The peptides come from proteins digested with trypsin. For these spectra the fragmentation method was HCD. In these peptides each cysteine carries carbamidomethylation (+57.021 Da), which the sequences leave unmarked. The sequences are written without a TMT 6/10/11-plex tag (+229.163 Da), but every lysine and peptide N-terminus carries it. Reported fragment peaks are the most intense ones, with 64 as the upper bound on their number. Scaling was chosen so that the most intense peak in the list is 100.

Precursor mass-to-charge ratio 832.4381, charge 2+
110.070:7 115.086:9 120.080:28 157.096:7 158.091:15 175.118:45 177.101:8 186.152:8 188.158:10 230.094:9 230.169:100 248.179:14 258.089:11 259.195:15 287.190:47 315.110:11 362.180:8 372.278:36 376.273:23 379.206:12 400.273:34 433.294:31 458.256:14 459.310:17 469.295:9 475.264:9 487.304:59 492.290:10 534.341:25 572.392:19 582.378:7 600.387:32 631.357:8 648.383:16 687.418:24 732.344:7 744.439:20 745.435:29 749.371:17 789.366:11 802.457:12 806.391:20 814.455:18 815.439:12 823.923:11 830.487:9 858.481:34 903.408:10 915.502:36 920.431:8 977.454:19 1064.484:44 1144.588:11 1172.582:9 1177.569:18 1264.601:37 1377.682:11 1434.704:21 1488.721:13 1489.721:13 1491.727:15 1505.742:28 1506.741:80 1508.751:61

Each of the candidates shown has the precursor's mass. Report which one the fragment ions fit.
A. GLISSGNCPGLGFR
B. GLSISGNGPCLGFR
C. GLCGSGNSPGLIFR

B, i.e. GLSISGNGPCLGFR. Series b and y, matched ions: 16 for A, 20 for B and 5 for C.

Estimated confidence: very strong
Fragment matches:
m/z 230.169: tag ion
m/z 487.304: b3
m/z 287.190: b1
m/z 175.118: y1
m/z 1064.484: y10
m/z 1264.601: y12
m/z 915.502: b8
m/z 372.278: a2
m/z 400.273: b2
m/z 858.481: b7
m/z 600.387: b4
m/z 120.080: immonium F
m/z 687.418: b5
m/z 806.391: y7
m/z 744.439: b6
m/z 572.392: a4
m/z 977.454: y9
m/z 1177.569: y11
m/z 459.310: a3
m/z 749.371: y6
m/z 158.091: y1-NH3
m/z 259.195: a1
m/z 379.206: y3
m/z 315.110: int. GPC
m/z 1377.682: y13
m/z 258.089: int. PC
m/z 823.923: precursor-NH3^2
m/z 789.366: y7-NH3
m/z 1144.588: a10
m/z 492.290: y4
m/z 903.408: y8-NH3
m/z 475.264: y4-NH3
m/z 1172.582: b10
m/z 469.295: b3-H2O
m/z 230.094: int. PC-CO
m/z 830.487: a7
m/z 362.180: y3-NH3
m/z 920.431: y8
m/z 732.344: y6-NH3
m/z 582.378: b4-H2O